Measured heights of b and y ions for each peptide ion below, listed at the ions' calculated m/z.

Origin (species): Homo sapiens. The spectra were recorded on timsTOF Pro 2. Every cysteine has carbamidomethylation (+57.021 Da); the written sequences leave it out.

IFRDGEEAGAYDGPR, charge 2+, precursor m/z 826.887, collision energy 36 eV
```
(329.193, 85) = y3
(444.220, 91) = y4
(532.288, 78) = b4
(678.321, 99) = y6
(718.352, 93) = b6
(806.379, 55) = y8
(847.394, 100) = b7
(918.432, 75) = b8
(1324.580, 17) = b12
```

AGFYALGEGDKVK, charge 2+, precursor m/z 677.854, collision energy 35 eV
```
(276.134, 76) = b3
(439.198, 47) = b4
(510.235, 17) = b5
(546.325, 64) = y5
(623.319, 15) = b6
(675.367, 27) = y6
(680.340, 36) = b7
(732.389, 45) = y7
(809.383, 34) = b8
(845.473, 82) = y8
(866.404, 25) = b9
(916.510, 100) = y9
(981.431, 8) = b10
(1079.573, 97) = y10
(1109.526, 14) = b11
(1208.595, 7) = b12
(1226.642, 17) = y11
(1283.663, 23) = y12
```

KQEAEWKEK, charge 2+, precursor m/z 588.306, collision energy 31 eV
```
(257.161, 74) = b2
(276.155, 97) = y2
(404.250, 16) = y3
(457.241, 41) = b4
(586.283, 29) = b5
(590.330, 51) = y4
(719.372, 45) = y5
(772.362, 69) = b6
(790.409, 22) = y6
(900.457, 83) = b7
(919.452, 100) = y7
(1029.500, 14) = b8
(1047.510, 63) = y8
```

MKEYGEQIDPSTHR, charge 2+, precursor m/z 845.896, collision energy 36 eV
```
(597.310, 68) = y5
(738.313, 100) = b6
(953.480, 32) = y8
(1094.482, 48) = b9
(1278.567, 68) = b11
```